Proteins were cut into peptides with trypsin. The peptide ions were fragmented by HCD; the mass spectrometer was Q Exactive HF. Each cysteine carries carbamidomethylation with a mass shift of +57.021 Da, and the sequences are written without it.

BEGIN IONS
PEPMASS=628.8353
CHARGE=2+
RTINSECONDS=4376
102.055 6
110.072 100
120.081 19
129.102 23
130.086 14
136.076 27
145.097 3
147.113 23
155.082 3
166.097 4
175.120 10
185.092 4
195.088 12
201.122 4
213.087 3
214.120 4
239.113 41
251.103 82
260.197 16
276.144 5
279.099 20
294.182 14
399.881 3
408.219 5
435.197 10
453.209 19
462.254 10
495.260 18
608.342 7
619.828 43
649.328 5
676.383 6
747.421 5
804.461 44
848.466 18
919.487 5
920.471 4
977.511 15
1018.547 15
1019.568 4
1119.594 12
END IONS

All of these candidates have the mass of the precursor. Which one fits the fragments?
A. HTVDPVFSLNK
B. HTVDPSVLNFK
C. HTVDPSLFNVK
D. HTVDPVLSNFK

Chosen: D (HTVDPVLSNFK). Count the b and y ions that match: 9 for A, 9 for B, 7 for C and 12 for D.

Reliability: 0.99
Peak assignments: imm. H = 110.072; imm. F = 120.081; y1-H2O = 129.102; y1-NH3 = 130.086; y1 = 147.113; internal-DP-CO = 185.092; internal-TV = 201.122; internal-DP = 213.087; b2 = 239.113; y2 = 294.182; y3 = 408.219; b4-H2O = 435.197; b4 = 453.209; y4 = 495.260; y5 = 608.342; precursor-H2O^2 = 619.828; b6 = 649.328; y7 = 804.461; y8 = 919.487; y9 = 1018.547; y10 = 1119.594